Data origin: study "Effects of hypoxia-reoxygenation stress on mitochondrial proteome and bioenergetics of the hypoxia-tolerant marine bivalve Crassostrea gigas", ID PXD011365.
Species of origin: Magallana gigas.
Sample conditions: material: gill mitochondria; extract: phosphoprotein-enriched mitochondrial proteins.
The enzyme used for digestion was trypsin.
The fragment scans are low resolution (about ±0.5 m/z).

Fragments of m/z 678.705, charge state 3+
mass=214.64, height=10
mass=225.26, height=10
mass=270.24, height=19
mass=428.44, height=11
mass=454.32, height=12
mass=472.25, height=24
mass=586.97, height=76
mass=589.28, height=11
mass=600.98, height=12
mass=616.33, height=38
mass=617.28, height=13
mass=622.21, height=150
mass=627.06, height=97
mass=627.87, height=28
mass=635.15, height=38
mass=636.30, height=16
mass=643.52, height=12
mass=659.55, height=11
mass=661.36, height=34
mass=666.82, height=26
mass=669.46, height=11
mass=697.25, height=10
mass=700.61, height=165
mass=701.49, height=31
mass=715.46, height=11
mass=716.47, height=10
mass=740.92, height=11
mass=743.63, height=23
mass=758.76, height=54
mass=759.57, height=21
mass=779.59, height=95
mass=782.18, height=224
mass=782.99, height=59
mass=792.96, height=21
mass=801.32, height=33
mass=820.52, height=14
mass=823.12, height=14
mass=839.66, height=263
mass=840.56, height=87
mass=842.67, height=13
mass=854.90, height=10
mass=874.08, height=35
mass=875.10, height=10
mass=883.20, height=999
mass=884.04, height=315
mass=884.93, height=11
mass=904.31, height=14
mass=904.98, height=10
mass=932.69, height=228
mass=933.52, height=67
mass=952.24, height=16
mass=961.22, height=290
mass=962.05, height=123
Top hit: LGVSDYFGEIALLLDRPR 0.90
Molecular formula: C93H148N24O27; Explained intensity: 63%; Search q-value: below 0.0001; Precursor neutral mass: 2033.093 Da
Fragment matches: 472.25: b5, 622.21: y16^3+, 627.06: y11^2+, 635.15: b6, 636.30: b6 isotope, 700.61: y12^2+, 782.18: b7 or y13^2+, 839.66: y14^2+, 883.20: y15^2+, 932.69: y16^2+, 961.22: y17^2+